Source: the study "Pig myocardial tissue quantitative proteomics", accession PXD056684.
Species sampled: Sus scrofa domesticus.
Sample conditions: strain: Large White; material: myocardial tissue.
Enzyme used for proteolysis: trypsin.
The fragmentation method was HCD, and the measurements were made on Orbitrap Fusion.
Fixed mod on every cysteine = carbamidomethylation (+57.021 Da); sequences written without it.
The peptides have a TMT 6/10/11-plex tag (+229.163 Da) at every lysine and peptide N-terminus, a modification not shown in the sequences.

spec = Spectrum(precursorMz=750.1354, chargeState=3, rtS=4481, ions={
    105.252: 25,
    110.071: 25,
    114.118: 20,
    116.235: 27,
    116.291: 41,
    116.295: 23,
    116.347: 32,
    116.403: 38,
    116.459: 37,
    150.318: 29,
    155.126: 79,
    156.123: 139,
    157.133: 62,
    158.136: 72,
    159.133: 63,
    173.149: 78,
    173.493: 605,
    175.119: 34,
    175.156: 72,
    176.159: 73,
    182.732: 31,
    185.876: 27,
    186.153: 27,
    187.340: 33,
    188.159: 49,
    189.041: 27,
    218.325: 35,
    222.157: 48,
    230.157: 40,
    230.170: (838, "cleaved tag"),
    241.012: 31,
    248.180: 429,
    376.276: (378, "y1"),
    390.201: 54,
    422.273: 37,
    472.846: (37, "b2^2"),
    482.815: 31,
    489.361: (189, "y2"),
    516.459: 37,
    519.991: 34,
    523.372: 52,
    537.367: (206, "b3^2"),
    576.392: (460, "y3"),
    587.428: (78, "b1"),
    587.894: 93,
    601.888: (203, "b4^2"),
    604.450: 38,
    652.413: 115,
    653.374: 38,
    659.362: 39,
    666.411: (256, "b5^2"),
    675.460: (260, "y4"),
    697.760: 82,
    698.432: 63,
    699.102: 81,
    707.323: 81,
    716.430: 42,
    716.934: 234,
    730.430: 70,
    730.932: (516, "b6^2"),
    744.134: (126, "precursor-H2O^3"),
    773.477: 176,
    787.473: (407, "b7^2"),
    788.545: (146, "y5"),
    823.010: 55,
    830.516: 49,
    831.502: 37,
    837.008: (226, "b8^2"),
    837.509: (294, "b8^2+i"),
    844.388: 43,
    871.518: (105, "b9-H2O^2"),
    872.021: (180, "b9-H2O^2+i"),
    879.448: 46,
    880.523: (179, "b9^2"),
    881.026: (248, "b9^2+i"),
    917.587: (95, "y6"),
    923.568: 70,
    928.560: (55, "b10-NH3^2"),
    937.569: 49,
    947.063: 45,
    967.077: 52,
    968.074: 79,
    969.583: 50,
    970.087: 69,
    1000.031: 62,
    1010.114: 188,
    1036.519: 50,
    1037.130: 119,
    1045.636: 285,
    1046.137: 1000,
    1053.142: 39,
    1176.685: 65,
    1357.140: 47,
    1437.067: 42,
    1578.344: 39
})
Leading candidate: KKEEEELVSLK, 0.99
Mods: only the fixed ones
Elemental formula: C90[13C]16H182N18[15N]4O29
Monoisotopic mass: 2247.3861 Da
Precursor mass error: -0.8 ppm
Cleavages seen: 10 of 10
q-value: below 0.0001
From protein: Troponin T, cardiac muscle (Tnnt2, H8WGD3)
Residues: 124-134
Species: Sus scrofa
Observed mass: 2247.384 Da